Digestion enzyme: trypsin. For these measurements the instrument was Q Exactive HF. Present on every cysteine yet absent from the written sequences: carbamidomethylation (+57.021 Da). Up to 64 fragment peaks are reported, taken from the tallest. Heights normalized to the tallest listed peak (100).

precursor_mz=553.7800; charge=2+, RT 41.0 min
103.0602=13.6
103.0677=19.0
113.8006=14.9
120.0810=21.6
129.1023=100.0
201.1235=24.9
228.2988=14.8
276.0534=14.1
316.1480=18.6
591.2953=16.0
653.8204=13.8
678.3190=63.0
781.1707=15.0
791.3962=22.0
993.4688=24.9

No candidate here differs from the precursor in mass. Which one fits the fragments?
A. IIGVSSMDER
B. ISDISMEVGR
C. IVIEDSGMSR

Best fit: B

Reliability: 99%
Fragment matches:
591.2953	y5
678.3190	y6 +S
791.3962	y7 +I
993.4688	y9 +SD
201.1235	b2 +IS
316.1480	b3 +D